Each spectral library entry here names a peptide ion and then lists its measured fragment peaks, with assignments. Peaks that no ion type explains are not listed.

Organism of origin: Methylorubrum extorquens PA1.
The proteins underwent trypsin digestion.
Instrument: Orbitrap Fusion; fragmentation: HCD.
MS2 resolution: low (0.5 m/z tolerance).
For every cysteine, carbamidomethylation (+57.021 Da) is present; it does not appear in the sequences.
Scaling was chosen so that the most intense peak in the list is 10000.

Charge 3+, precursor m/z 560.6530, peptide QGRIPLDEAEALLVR
1015.59	2402 (y9)
900.54	1414 (y8)
780.65	2290 (b7)
771.46	2100 (y7)
701.53	2161 (y6 isotope)
700.67	5122 (y6)
683.47	1780 (y6-NH3)
682.54	1560 (y6-H2O)
665.60	3174 (b6)
648.42	1405 (b6-NH3)
571.55	10000 (y5)
500.44	3528 (y4)
455.24	4631 (b8 2+ or b4)
390.74	1312 (b7 2+)
387.19	1812 (y3)
381.72	3164 (b7-H2O 2+)
175.18	2949 (y1)
Assignment confidence: 99%

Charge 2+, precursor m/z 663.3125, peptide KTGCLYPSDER
1197.66	1482 (y10)
1097.46	1658 (y9 isotope)
1096.51	2794 (y9)
1022.56	3084 (b9)
879.44	1025 (y7)
767.30	1563 (y6 isotope)
766.42	2895 (y6)
724.32	1052 (b6 isotope)
723.48	1732 (b6)
695.50	728 (a6)
604.18	1147 (y5 isotope)
603.25	3696 (y5)
560.22	1327 (b5)
542.51	782 (b5-H2O)
304.17	10000 (y2)
175.18	2189 (y1)
Assignment confidence: 99%